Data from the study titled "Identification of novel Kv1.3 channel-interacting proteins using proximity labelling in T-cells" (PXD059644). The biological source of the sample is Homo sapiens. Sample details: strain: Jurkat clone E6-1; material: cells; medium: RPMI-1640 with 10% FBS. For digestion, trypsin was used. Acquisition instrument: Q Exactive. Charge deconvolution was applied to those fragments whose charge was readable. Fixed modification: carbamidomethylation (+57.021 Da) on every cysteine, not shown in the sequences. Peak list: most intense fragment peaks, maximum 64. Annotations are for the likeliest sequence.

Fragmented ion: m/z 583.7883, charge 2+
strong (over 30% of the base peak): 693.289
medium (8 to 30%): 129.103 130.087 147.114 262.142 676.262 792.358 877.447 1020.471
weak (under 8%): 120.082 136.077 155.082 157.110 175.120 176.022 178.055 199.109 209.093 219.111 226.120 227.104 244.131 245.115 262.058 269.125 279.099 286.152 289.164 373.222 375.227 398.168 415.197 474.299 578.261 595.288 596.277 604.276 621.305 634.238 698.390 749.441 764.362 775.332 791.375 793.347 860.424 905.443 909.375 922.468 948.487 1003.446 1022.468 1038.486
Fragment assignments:
  129.103 y1-H2O
  130.087 y1-NH3
  136.077 Y immonium
  147.114 y1
  244.131 y2-H2O
  245.115 y2-NH3
  262.142 y2
  269.125 b2-NH3
  279.099 internal YD
  286.152 b2
  375.227 y3
  398.168 b3-NH3
  415.197 b3
  474.299 y4
  578.261 b4
  676.262 b5-NH3
  693.289 b5
  764.362 a6
  775.332 b6-NH3
  792.358 b6
  877.447 a7
  905.443 b7
  1003.446 b8-NH3
  1020.471 b8
Shortlist:
1. REEYDVLDK - 99%
PTMs: none; Theoretical neutral mass: 1165.5615 Da; Matched intensity: 82%; Backbone bonds with an ion: 7 of 8; Species: Homo sapiens; Neutral mass: 1165.562 Da